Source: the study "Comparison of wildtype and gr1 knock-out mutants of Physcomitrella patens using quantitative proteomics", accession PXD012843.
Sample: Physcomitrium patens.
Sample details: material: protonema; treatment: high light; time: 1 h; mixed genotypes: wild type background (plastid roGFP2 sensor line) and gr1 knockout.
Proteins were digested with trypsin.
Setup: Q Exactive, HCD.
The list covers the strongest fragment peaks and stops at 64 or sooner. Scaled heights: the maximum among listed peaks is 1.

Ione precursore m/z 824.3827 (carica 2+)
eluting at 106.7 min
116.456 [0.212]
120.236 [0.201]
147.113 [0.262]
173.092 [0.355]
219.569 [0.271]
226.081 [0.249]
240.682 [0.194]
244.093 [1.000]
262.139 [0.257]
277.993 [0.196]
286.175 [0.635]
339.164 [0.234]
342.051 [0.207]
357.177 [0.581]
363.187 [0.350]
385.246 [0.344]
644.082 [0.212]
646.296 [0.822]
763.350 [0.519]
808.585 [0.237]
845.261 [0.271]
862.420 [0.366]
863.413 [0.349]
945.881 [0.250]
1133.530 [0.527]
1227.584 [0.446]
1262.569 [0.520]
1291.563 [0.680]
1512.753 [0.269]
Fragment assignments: 147.113 [y1], 262.139 [y2], 363.187 [y3], 646.296 [y12^2+], 244.093 [b2], 357.177 [b3], 1227.584 [y12-CH4SO], 226.081 [b2-H2O], 339.164 [b3-H2O]
Possible identities:
#1 QDLPDAM[+15.9949]NAAEITDK (confidence 0.90)
Modified residues: oxidation on M7 | Calculated mass: 1646.7458 Da | Mass error: +3.1 ppm | Bond coverage: 5 of 14 | From protein: ADP-ribosylation factor (LOC112281701, A9TBY6) | Position in protein: 128-142 | Precursor neutral mass: 1646.751 Da
Likely co-fragmented peptide: TAIVEGDVVGGTC[+57.0215]VNR (2+, m/z 823.91): 173.092 [b2], 286.175 [b3], 385.246 [b4], 763.350 [y7], 862.420 [y8], 1133.530 [y11]